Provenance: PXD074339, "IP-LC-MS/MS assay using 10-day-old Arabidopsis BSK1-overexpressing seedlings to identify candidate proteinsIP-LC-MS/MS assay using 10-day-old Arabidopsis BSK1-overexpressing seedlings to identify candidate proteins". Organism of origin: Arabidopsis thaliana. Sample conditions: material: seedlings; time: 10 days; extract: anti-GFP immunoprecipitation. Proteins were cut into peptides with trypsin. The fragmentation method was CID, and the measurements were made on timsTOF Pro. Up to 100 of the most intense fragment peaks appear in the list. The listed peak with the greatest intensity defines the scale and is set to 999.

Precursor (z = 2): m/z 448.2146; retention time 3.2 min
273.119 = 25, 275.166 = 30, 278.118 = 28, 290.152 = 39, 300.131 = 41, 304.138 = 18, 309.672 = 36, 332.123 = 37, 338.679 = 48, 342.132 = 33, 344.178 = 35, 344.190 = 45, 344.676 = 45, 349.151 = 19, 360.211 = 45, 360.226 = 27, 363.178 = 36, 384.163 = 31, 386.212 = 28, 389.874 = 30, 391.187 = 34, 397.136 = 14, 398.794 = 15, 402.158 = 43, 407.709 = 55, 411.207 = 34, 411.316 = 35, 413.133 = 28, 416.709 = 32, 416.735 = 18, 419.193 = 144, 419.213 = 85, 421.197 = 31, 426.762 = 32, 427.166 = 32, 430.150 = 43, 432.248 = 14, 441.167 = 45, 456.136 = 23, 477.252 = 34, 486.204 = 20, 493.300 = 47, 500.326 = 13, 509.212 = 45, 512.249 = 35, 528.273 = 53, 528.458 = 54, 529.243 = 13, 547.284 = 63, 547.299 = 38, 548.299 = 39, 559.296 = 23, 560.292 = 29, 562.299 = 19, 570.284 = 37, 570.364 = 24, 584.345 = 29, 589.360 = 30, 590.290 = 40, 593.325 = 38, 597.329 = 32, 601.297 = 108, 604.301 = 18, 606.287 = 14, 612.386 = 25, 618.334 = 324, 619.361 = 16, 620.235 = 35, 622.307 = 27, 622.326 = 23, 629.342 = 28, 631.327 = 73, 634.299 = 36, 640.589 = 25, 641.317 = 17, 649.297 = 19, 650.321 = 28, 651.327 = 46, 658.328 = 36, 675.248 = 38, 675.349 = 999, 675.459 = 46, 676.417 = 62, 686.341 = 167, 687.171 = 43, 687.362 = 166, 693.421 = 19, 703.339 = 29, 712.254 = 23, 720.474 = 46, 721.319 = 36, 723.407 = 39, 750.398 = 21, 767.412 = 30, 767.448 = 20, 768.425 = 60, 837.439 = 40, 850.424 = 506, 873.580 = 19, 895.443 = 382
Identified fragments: 675.35 y6; 618.33 y5; 419.19 y3; 601.30 y5-NH3; 547.28 y4; 402.16 y3-NH3; 290.15 y2; 309.67 y5²⁺; 721.32 b6; 658.33 y6-NH3; 477.25 b4; 278.12 b2; 273.12 y2-NH3; 349.15 b3; 606.29 b5
Rank 1: (cam)-YGAKEDR - 80%
Neutral mass: 894.415 Da